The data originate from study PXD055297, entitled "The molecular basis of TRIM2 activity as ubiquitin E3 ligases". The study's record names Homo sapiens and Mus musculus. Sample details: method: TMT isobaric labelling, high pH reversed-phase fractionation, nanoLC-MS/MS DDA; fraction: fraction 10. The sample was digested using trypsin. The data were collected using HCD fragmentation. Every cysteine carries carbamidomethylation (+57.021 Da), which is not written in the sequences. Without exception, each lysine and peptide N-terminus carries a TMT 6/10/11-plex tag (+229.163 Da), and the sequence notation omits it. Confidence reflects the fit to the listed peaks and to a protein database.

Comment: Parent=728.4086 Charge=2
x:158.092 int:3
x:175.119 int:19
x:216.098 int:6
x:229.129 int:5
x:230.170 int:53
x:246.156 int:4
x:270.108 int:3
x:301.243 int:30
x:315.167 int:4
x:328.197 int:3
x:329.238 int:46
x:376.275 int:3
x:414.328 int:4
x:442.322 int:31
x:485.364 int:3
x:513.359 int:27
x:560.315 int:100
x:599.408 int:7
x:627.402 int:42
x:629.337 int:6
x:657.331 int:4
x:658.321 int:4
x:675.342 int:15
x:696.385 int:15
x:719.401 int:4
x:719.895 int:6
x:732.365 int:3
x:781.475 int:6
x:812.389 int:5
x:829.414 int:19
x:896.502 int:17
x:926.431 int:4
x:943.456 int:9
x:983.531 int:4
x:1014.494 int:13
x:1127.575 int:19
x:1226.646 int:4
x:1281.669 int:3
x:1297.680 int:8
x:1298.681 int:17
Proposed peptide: VLANPGN(deam)SQVAR
Conf.: very strong, 99%
Other possibilities: -
Modified residues: deamidation on N7; Elemental formula: C59[13C]4H107N18[15N]O20; Theoretical neutral mass: 1454.8044 Da; Precursor mass error: -1.2 ppm; Intensity explained: 89%; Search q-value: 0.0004
Marked peaks:
158.09 → y1-NH3
175.12 → y1
216.10 → int. SQ
229.13 → y2-NH3
230.17 → whole tag
246.16 → y2
270.11 → int. PGN(deam)
301.24 → a1
315.17 → int. SQV
328.20 → y3-NH3
329.24 → b1
414.33 → a2
442.32 → b2
485.36 → a3
513.36 → b3
560.32 → y5
599.41 → a4
627.40 → b4
657.33 → y6-H2O
675.34 → y6
719.40 → precursor-H2O 2+
719.90 → precursor-NH3 2+
732.37 → y7
781.48 → b6
812.39 → y8-NH3
829.41 → y8
896.50 → b7
926.43 → y9-NH3
943.46 → y9
983.53 → b8
1014.49 → y10
1127.58 → y11